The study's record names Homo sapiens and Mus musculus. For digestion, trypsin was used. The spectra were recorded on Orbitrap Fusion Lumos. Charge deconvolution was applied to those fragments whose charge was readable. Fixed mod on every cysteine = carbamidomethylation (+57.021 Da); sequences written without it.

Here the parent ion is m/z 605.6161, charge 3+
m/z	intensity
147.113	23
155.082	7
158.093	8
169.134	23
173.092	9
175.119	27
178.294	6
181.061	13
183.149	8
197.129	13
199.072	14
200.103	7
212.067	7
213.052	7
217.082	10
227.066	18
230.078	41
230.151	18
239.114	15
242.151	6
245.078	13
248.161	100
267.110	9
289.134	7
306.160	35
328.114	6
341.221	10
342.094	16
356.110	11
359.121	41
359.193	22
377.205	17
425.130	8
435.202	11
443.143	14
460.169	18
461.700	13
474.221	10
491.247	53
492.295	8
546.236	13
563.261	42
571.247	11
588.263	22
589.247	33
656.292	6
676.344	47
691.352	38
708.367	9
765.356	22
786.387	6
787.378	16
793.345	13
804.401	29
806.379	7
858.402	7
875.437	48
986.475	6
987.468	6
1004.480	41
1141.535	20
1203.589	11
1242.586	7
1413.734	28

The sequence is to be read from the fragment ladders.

The precursor, m/z 605.6161 with charge state 3+, has neutral mass 1813.826 Da.

y series, C-terminal residue first, counted from water plus a proton (19.018):
y1 175.119: +156.101 = R
y2 306.160: +131.041 = M
y3 435.202: +129.042 = E
y4 563.261: +128.059 = Q
y5 676.344: +113.083 = L/I
y6 804.401: +128.057 = Q
y7 875.437: +71.036 = A
y8 1004.480: +129.043 = E
y9 1141.535: +137.055 = H
y10 1242.586: +101.051 = T
Spacing between the final y ion and MH+: 572.25 = an open gap

That gives [572.25]THEAQLQEMR; these steps do not settle the rest. Leu and Ile weigh the same, so both are written L.

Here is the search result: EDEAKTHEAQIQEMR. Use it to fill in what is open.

572.25 = EDEAK (calculated 572.244)
Peptide mass: 1813.826 Da (calculated).

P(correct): 0.99
Assigned peaks: 175.12 = y1 +R | 306.16 = y2 +M | 435.20 = y3 +E | 563.26 = y4 +Q | 676.34 = y5 +I | 804.40 = y6 +Q | 875.44 = y7 +A | 1004.48 = y8 +E | 1141.54 = y9 +H | 1242.59 = y10 +T | 245.08 = b2 +ED | 158.09 = y1-NH3 | 289.13 = y2-NH3 | 546.24 = y4-NH3 | 786.39 = y6-H2O | 787.38 = y6-NH3 | 858.40 = y7-NH3 | 986.48 = y8-H2O | 987.47 = y8-NH3 | 227.07 = b2-H2O | 356.11 = b3-H2O | 656.29 = b6-H2O | 793.35 = b7-H2O | 461.70 = b8-H2O^2+ | 217.08 = a2